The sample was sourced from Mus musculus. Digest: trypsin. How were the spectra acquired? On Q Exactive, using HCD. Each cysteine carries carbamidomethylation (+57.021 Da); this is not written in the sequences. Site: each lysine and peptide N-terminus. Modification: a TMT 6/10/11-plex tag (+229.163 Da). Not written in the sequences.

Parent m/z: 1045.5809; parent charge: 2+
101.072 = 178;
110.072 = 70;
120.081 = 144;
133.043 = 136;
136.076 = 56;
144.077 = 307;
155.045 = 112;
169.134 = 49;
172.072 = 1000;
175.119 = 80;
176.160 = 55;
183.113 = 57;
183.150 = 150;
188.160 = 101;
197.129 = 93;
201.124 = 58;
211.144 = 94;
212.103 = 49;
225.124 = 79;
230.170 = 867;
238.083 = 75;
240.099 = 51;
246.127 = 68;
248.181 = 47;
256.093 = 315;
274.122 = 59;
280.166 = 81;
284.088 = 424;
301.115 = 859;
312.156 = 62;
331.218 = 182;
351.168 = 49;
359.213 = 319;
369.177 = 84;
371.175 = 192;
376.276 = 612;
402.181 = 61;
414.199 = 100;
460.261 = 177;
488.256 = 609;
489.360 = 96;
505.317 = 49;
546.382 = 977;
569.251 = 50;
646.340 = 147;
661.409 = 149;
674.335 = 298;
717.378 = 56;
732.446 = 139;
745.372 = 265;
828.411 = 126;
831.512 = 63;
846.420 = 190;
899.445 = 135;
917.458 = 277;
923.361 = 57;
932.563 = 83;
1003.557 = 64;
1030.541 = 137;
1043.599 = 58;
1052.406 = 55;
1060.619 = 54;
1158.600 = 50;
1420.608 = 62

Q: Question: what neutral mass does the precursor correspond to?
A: First m/z − 1.00728, then × 2: 2089.147 Da.

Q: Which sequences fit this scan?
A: EEWATAIQTVADGLK [0.99]

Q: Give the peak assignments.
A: {"y1": 376.276, "y2": 489.360, "y3": 546.382, "y4": 661.409, "y5": 732.446, "y6": 831.512, "y7": 932.563, "y8": 1060.619, "b1": 359.213, "b2": 488.256, "b3": 674.335, "b4": 745.372, "b5": 846.420, "b6": 917.458, "b7": 1030.541, "b8": 1158.600, "y8-NH3": 1043.599, "b5-H2O": 828.411, "b6-H2O": 899.445, "a1": 331.218, "a2": 460.261, "a3": 646.340, "a4": 717.378, "int. TV-H2O": 183.113, "int. TV": 201.124, "immonium Q": 101.072, "cleaved tag": 230.170}

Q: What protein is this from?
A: RAC-alpha serine/threonine-protein kinase (Akt1, P31750), residues 97 to 111.

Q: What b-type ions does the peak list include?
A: b1, b2, b3, b4, b5, b6, b7 and b8.

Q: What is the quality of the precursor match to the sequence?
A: Referenced to the computed m/z of 1045.5803, the error is +0.5 ppm.